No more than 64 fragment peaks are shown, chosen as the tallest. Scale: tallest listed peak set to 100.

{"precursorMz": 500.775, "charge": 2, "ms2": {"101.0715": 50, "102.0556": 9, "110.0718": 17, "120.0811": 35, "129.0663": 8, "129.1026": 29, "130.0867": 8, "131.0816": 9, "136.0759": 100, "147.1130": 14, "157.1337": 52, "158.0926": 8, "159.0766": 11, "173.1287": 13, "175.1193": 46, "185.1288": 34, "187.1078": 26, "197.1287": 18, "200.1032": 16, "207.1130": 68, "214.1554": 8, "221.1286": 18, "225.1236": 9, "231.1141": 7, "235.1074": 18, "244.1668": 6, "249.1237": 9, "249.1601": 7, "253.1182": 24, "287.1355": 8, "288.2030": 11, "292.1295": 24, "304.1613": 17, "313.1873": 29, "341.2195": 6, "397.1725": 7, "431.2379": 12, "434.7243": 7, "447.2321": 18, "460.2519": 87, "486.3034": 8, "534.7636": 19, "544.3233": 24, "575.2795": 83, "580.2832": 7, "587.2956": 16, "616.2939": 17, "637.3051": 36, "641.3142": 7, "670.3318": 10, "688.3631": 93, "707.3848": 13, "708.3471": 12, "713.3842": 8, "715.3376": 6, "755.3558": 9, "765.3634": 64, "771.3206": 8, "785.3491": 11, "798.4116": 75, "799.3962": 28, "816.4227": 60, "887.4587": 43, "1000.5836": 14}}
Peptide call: LAQLDGVER
Chance of being right: 99%
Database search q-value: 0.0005
Source protein: Vacuolar protein sorting-associated protein 35 (Tb10.70.5460, Q38C17)
Protein positions: 252-260
Organism: Trypanosoma brucei
Order not fixed by the main ion series: G6-V7
Ions assigned: 175.1193 is y1+, 304.1613 is y2+, 460.2519 is y4+, 575.2795 is y5+, 688.3631 is y6+, 816.4227 is y7+, 887.4587 is y8+, 185.1288 is b2+, 313.1873 is b3+, 158.0926 is y1-NH3+, 287.1355 is y2-NH3+, 798.4116 is y7-H2O+, 799.3962 is y7-NH3+, 157.1337 is a2+, 200.1032 is internal AQ, 101.0715 is immonium Q, 102.0556 is immonium E

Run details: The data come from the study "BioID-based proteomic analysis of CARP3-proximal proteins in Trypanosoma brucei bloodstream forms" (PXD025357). Derived from Trypanosoma brucei. The sample: material: cells; time: bloodstream form. Protease used: trypsin. Instrument used: Q Exactive. Peaks come from MaxQuant's processed lists, in which most multiply charged fragments are given as 1+.